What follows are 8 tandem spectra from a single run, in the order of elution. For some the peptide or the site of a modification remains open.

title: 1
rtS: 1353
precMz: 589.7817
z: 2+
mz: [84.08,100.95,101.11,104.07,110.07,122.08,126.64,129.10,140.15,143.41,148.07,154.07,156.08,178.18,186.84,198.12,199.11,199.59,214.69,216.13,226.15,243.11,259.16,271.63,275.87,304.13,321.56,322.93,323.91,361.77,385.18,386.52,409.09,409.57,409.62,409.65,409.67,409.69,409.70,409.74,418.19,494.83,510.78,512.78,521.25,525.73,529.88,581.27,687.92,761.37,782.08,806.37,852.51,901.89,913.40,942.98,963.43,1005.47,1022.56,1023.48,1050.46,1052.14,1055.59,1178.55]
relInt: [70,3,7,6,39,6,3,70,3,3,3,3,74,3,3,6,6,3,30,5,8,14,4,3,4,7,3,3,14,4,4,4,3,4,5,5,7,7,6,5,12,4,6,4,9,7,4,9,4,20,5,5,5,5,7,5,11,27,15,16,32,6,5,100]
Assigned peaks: 156.08 y1 +H | 243.11 y2 +S | 761.37 y6 | 963.43 y8 +SD | 1050.46 y9 +S | 525.73 y9^2+ | 216.13 b2 +KS | 418.19 b4 +SD | 1023.48 b9 | 198.12 b2-18 | 199.11 b2-17 | 1005.47 b9-18 | 101.11 a1 | 581.27 precursor-17^2+ | 1178.55 precursor | 84.08 K-17 immonium | 110.07 H immonium
Rank 1: KSSDSRQFSH (fairly high)
Cleavages seen: 5 of 9; Organism: Homo sapiens

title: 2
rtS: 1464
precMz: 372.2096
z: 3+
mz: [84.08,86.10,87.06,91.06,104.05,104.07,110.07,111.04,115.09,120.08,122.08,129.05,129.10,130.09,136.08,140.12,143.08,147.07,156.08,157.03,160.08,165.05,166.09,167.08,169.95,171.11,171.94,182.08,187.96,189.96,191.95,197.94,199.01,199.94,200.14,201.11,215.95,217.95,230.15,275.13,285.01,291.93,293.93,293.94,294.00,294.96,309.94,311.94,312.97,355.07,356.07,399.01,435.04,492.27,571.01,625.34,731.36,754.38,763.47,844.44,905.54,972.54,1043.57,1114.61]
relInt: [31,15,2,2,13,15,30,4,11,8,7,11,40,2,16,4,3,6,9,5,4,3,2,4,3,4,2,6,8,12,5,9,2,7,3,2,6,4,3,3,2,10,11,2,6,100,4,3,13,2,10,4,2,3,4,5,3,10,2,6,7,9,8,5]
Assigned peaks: 182.08 y1 +Y | 731.36 y5 | 844.44 y6 +L | 972.54 y7 +K | 1043.57 y8 +A | 143.08 b2 +AA | 115.09 a2 | 1114.61 precursor | 84.08 K-17 immonium | 86.10 L/I immonium | 110.07 H immonium | 136.08 Y immonium
Rank 1: AAKLQRQHY (fairly high)
Cleavages seen: 5 of 8; Organism: Homo sapiens

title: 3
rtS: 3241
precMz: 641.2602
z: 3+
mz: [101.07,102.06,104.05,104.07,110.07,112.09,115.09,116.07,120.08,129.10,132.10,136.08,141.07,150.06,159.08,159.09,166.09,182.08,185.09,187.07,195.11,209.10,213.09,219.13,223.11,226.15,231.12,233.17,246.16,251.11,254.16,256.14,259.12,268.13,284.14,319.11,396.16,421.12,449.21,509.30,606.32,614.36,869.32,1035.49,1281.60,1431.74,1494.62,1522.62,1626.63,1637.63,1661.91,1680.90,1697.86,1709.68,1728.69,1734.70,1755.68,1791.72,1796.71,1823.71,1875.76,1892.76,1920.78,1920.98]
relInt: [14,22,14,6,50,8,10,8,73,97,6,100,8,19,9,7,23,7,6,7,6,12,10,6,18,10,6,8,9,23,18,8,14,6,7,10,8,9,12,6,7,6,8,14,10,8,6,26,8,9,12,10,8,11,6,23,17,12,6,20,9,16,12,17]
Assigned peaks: nothing assigned
Rank 1: no peptide assigned

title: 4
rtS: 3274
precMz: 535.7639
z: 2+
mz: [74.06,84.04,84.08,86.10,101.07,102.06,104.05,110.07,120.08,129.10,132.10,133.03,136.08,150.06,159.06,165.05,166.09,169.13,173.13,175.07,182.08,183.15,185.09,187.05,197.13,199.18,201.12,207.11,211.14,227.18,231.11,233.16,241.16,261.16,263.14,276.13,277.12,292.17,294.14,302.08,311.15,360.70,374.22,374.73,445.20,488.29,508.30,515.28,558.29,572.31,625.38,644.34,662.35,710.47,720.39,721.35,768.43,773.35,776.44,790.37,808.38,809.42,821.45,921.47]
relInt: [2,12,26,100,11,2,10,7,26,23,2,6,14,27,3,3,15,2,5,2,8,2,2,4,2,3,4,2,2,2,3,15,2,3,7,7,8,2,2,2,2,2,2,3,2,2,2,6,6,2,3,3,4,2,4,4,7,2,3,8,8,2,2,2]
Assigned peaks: 150.06 y1 +M | 263.14 y2 +I | 445.20 b4 | 558.29 b5 +L | 721.35 b6 +Y | 808.38 b7 +S | 921.47 b8 +I | 790.37 b7-18 | 173.13 int SI-28 | 201.12 int SI | 84.08 K-17 immonium | 86.10 L/I immonium | 104.05 M immonium | 136.08 Y immonium
Rank 1: KNSDLYSIM (fairly high)
Cleavages seen: 5 of 8; Organism: Homo sapiens

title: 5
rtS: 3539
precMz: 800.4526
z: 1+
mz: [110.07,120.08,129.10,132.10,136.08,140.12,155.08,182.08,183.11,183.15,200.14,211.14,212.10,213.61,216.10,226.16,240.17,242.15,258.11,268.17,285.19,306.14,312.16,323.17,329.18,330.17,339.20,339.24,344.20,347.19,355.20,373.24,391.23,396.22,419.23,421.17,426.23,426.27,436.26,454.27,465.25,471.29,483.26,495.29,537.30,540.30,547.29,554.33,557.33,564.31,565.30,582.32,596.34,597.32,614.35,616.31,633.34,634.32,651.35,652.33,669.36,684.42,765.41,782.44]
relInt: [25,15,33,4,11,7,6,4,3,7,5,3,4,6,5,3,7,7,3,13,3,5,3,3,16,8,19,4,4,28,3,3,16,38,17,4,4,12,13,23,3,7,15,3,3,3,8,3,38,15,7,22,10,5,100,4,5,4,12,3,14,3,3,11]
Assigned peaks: 132.10 y1 +L | 347.19 y3 +QS | 557.33 y5 +PI | 614.35 y6 +G | 454.27 b5 | 582.32 b6 +Q | 669.36 b7 +S | 329.18 y3-18 | 540.30 y5-17 | 596.34 y6-18 | 597.32 y6-17 | 323.17 b4-18 | 436.26 b5-18 | 564.31 b6-18 | 565.30 b6-17 | 651.35 b7-18 | 652.33 b7-17 | 426.27 a5 | 554.33 a6 | 782.44 precursor-18 | 155.08 int GP | 183.15 int PI-28 | 211.14 int PI | 216.10 int QS | 242.15 int IQ | 268.17 int GPI | 339.20 int PIQ | 396.22 int GPIQ | 426.23 int PIQS
Rank 1: SVGPIQSL (fairly high)
Cleavages seen: 5 of 7; Organism: Homo sapiens

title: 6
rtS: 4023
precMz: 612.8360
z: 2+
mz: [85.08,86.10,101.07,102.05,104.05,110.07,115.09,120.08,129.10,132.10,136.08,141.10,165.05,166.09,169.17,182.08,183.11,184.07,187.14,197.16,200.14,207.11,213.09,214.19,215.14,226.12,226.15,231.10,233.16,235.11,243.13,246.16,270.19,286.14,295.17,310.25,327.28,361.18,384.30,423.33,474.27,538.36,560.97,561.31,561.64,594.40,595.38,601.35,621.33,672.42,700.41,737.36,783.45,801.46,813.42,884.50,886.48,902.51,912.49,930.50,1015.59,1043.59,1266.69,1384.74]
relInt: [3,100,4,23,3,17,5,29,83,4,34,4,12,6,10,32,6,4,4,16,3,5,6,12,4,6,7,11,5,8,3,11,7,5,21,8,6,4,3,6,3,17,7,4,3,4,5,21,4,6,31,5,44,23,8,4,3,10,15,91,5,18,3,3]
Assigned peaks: 182.08 y1 +Y | 295.17 y2 +L | 270.19 b2 +RI | 601.35 b5 +PSF | 700.41 b6 +V | 801.46 b7 +T | 930.50 b8 +E | 1043.59 b9 +L | 783.45 b7-18 | 912.49 b8-18 | 672.42 a6 | 902.51 a8 | 1015.59 a9 | 207.11 int SF-28 | 213.09 int TE-18 | 215.14 int EL-28 | 231.10 int TE | 235.11 int SF | 243.13 int EL | 86.10 L/I immonium | 102.05 E immonium | 120.08 F immonium | 136.08 Y immonium
Rank 1: RIPSFVTELY (high)
Cleavages seen: 6 of 9; Organism: Homo sapiens

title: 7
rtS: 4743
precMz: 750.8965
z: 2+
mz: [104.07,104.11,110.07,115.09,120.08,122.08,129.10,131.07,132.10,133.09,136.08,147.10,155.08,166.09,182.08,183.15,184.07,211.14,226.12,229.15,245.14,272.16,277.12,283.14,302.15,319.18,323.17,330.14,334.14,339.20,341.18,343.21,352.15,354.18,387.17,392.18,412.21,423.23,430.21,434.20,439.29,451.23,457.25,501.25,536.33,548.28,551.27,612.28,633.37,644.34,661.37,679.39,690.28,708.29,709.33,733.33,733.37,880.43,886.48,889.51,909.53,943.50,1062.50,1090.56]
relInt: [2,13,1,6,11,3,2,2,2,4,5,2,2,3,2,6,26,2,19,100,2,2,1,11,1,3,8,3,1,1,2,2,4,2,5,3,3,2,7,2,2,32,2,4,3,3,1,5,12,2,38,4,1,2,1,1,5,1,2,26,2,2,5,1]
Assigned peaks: 132.10 y1 +L | 229.15 y2 +P | 439.29 y4 +PL | 889.51 y8 | 330.14 b3 +[-17.0265]-QAF | 387.17 b4 +G | 612.28 b6 +PQ | 709.33 b7 +P | 1062.50 b10 +PQQ | 211.14 y2-18 | 155.08 a2 | 302.15 a3 | 283.14 int GPQ | 323.17 int PQP | 339.20 int QPL | 354.18 int PQQ | 430.21 int FGPQ | 451.23 int QPPQ | 548.28 int PQPPQ | 661.37 int PPQQPL | 120.08 F immonium
Rank 1: [-17.0265]-QAFGPQPPQQPLPL (high)
Cleavages seen: 7 of 13; Organism: Homo sapiens

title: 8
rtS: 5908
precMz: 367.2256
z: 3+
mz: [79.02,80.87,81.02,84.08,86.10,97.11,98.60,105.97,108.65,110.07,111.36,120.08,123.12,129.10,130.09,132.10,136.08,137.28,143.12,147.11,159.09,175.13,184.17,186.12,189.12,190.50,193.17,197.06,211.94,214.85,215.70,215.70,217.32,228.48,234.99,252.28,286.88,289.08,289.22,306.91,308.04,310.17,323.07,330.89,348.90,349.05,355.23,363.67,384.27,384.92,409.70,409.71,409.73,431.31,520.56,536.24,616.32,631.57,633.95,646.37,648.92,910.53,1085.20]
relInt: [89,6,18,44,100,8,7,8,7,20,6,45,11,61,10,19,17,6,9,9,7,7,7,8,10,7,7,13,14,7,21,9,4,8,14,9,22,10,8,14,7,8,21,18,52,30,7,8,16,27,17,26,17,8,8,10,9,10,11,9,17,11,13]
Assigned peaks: nothing assigned
Rank 1: unassigned

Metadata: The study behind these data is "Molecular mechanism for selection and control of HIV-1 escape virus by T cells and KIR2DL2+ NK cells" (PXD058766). Species listed for the study: Homo sapiens and Human immunodeficiency virus 1. These peptides were analyzed without prior protease digestion. Mass spectrometer: Q Exactive HF.